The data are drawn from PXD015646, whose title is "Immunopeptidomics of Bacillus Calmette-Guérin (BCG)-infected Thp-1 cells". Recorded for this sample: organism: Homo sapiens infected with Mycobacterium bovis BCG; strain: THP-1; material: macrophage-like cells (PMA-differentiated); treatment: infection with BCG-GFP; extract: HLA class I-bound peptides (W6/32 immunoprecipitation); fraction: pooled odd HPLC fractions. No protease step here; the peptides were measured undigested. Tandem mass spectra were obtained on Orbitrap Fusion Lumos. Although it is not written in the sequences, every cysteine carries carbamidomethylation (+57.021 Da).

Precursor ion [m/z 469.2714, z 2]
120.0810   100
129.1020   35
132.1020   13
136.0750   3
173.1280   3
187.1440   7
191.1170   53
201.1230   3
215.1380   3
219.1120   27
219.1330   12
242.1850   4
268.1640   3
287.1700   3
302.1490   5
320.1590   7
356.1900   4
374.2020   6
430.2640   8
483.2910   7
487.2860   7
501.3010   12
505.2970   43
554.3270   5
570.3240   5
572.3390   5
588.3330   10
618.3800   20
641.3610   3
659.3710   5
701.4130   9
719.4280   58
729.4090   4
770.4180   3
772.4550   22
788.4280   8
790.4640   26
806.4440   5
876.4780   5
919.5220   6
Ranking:
1. FATIKSASL, confident
Elemental formula: C43H72N10O13 | Explained intensity: 79% | Bond coverage: 6 of 8 | Protein: Serine/threonine-protein kinase TAO3 (TAOK3, Q9H2K8) | Observed mass: 936.528 Da | Order not fixed by the main ion series: K5-A7
Fragment matches: 120.0810 (imm(F)); 719.4280 (y7); 191.1170 (a2); 505.2970 (y5); 219.1120 (b2); 790.4640 (y8); 772.4550 (y8-18); 618.3800 (y6); 132.1020 (y1); 219.1330 (y2); 701.4130 (y7-18); 430.2640 (internal-TIKS); 788.4280 (b8-18); 187.1440 (internal-TI-28); 320.1590 (b3); 487.2860 (y5-18); 374.2020 (internal-KSAS); 302.1490 (b3-18); 806.4440 (b8); 242.1850 (internal-IK); 201.1230 (y2-18); 287.1700 (internal-KSA); 215.1380 (internal-TI)